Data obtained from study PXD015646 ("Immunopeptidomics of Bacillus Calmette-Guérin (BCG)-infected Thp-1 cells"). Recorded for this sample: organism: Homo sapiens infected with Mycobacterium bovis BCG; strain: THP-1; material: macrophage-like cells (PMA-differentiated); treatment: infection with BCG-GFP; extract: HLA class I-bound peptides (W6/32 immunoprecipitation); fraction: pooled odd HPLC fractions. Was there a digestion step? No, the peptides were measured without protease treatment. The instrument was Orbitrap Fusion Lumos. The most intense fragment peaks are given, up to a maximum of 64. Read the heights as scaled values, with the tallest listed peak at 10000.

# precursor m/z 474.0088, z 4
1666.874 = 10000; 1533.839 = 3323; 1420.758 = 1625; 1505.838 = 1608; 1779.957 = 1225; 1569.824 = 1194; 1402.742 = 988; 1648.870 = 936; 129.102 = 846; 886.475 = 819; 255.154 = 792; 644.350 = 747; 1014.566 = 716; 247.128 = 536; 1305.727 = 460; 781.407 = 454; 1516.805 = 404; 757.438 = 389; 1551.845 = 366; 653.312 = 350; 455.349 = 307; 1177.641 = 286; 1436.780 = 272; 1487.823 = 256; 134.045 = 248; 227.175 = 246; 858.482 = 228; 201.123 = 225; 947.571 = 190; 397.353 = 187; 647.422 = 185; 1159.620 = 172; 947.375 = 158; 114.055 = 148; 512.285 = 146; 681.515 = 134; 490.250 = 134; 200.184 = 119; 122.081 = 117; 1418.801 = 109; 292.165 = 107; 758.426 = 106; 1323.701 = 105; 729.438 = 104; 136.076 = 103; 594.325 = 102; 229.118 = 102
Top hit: [Acetyl]-ALPFRKDLEKYKDLD - 99%
Modifications: acetylation on the N-terminus
Molecular formula: C87H137N21O26
Precursor mass error: +0.9 ppm
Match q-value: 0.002
Protein: Tropomodulin-3 (TMOD3, Q9NYL9)
Measured neutral mass: 1892.006 Da
Order taken from the database: F4-E9, K12-D13
Identified fragments:
1666.874 = 10000 "y13"; 1533.839 = 3323 "?"; 1420.758 = 1625 "?"; 1505.838 = 1608 "?"; 1779.957 = 1225 "y14"; 1569.824 = 1194 "y12"; 1402.742 = 988 "?"; 1648.870 = 936 "y13-H2O"; 129.102 = 846 "?"; 886.475 = 819 "?"; 255.154 = 792 "?"; 644.350 = 747 "internal PFRKD"; 1014.566 = 716 "?"; 247.128 = 536 "y2"; 1305.727 = 460 "?"; 781.407 = 454 "y6"; 1516.805 = 404 "?"; 757.438 = 389 "internal PFRKDL"; 1551.845 = 366 "?"; 653.312 = 350 "y5"; 455.349 = 307 "?"; 1177.641 = 286 "?"; 1436.780 = 272 "?"; 1487.823 = 256 "?"; 134.045 = 248 "y1"; 227.175 = 246 "?"; 858.482 = 228 "?"; 201.123 = 225 "?"; 947.571 = 190 "?"; 397.353 = 187 "?"; 647.422 = 185 "?"; 1159.620 = 172 "?"; 947.375 = 158 "?"; 114.055 = 148 "b1"; 512.285 = 146 "?"; 681.515 = 134 "?"; 490.250 = 134 "y4"; 200.184 = 119 "?"; 122.081 = 117 "?"; 1418.801 = 109 "?"; 292.165 = 107 "internal KY"; 758.426 = 106 "?"; 1323.701 = 105 "?"; 729.438 = 104 "?"; 136.076 = 103 "Y immonium"; 594.325 = 102 "?"; 229.118 = 102 "y2-H2O"